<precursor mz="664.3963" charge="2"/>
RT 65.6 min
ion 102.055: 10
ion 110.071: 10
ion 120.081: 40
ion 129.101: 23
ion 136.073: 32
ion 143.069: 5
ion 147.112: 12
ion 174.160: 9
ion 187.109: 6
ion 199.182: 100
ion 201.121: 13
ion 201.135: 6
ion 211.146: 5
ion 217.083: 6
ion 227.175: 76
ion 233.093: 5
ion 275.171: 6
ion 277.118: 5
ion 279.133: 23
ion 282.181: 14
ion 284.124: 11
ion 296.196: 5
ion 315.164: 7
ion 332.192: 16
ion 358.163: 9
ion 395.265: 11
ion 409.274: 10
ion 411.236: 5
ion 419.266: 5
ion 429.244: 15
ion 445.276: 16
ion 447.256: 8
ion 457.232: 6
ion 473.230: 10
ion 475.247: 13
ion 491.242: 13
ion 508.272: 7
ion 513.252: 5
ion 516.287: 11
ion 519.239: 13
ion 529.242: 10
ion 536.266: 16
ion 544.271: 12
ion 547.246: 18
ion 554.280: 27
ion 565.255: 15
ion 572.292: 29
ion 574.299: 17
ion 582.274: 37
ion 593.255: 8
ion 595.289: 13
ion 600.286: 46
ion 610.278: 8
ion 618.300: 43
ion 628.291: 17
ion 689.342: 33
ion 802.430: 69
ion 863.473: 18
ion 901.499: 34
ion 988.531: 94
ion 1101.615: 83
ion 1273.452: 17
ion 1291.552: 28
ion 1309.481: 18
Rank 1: LLLSVLDELGQK 99%
Modified residues: none
Formula: C60H106N14O19
Error: +1.6 ppm
Bonds covered: 9 of 11
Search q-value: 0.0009
Residues whose order the peaks leave open: D7-E8
Matched peaks: imm(E) at 102.06, y1-H2O at 129.10, y1 at 147.11, int SV at 187.11, a2 at 199.18, b2 at 227.18, y2 at 275.17, y3-NH3 at 315.16, y3 at 332.19, int LDE at 358.16, y4 at 445.28, int VLDE at 457.23, y6 at 689.34, y7 at 802.43, y8 at 901.50, y9 at 988.53, y10 at 1101.62

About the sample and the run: Peptides were generated by digestion with trypsin.